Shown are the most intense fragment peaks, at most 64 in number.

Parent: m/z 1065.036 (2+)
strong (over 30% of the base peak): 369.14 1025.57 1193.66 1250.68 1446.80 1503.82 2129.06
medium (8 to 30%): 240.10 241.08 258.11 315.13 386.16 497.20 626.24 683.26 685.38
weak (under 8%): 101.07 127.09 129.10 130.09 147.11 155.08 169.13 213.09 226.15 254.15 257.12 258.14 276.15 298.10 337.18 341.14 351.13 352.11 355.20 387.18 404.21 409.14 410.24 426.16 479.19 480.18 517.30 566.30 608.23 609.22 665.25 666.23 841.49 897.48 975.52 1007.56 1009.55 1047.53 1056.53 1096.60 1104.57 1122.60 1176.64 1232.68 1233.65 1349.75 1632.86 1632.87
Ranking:
1. (pyro)-QEQQEGPVGPAPSRPALQEK - 99%
Elemental formula: C91H145N27O32 | Calculated mass: 2128.0549 Da | Explained intensity: 89% | Order not fixed by the main ion series: Q1-E2, P12-S13, P15-A16
Annotation: y1 147.11, y2 276.15, y3 404.21, y4 517.30, y6 685.38, y7 841.49, y9 1025.57, y10 1096.60, y11 1193.66, y12 1250.68, y13 1349.75, y14 1446.80, y15 1503.82, y16 1632.87, b2 241.08, b3 369.14, b4 497.20, b5 626.24, b6 683.26, y1-H2O 129.10, y1-NH3 130.09, y2-H2O 258.14, y3-NH3 387.18, y9-H2O 1007.56, y11-NH3 1176.64, y12-NH3 1233.65, b3-H2O 351.13, b3-NH3 352.11, b4-H2O 479.19, b4-NH3 480.18, b5-H2O 608.23, b6-H2O 665.25, b6-NH3 666.23, a2 213.09, a3 341.14, precursor 2129.06, GP-CO internal 127.09, GP internal 155.08, EQ-H2O internal 240.10, GPV internal 254.15, QQ internal 257.12, EQ internal 258.11, QEG internal 315.13, PALQ internal 410.24, imm(Q) 101.07

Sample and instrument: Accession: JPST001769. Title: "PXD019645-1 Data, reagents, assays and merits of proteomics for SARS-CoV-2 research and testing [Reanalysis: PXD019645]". Digest: trypsin. The mass spectrometer used for acquisition was Orbitrap Fusion Lumos.